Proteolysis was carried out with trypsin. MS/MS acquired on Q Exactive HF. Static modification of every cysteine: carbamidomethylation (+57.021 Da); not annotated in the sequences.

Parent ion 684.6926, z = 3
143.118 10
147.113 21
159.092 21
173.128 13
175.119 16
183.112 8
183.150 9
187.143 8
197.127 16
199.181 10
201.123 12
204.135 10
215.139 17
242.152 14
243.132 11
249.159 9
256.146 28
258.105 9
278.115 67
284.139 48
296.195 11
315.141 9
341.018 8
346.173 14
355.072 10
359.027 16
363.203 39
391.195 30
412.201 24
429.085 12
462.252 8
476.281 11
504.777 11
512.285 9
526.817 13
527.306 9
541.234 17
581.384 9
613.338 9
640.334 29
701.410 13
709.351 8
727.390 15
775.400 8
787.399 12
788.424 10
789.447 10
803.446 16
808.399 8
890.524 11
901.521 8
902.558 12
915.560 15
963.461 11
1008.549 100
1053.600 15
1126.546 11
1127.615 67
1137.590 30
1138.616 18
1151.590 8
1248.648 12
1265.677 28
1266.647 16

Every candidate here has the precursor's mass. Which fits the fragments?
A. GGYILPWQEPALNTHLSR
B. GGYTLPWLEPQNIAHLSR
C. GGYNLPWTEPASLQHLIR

(A)
b and y ions matched in the spectrum: 11 for A, 3 for B and 2 for C.

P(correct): 99%
Interpreted peaks: 175.119: y1, 512.285: y4, 613.338: y5, 727.390: y6, 1008.549: y9, 504.777: y9^2, 1137.590: y10, 1265.677: y11, 278.115: b3, 391.195: b4, 787.399: b7, 1248.648: y11-17, 363.203: a4, 541.234: internal PWQE, 159.092: immonium W